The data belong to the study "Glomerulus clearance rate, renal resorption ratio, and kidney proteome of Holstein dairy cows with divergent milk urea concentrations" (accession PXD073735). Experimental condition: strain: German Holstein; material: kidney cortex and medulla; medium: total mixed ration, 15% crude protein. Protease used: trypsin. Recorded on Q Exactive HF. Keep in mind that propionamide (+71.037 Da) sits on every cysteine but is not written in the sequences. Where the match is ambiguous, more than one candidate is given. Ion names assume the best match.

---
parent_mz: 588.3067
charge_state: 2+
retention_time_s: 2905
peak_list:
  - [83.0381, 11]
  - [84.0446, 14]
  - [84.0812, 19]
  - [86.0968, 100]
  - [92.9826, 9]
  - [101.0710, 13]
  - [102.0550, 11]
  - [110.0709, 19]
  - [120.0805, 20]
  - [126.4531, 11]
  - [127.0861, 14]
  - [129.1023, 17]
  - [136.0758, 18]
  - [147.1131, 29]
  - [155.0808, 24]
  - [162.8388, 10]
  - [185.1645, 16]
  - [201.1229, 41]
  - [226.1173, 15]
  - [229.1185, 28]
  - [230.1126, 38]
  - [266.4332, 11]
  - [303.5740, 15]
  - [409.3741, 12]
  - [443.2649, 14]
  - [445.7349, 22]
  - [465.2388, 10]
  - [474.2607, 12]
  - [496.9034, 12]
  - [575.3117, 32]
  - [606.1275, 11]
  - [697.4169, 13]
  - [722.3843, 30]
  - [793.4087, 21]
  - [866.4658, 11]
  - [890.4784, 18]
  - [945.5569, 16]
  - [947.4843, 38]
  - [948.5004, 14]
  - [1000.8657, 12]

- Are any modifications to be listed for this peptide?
  The answer is no.

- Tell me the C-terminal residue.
  R, arginine.

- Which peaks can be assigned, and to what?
  474.2607 is y4 | 575.3117 is y5 +T | 722.3843 is y6 +F | 793.4087 is y7 +A | 890.4784 is y8 +P | 445.7349 is y8^2 | 947.4843 is y9 +G | 229.1185 is b2 +VE | 465.2388 is y9-18^2 | 201.1229 is a2 | 127.0861 is int GP-28 | 155.0808 is int GP | 226.1173 is int GPA | 84.0446 is imm E-18 | 86.0968 is imm L/I | 102.0550 is imm E | 120.0805 is imm F

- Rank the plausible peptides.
  VEGPAFTDAIR
Chance of being right: 0.99

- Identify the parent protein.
  Protein Niban 2 (NIBAN2, A0AAA9RW37), residues 344 to 354.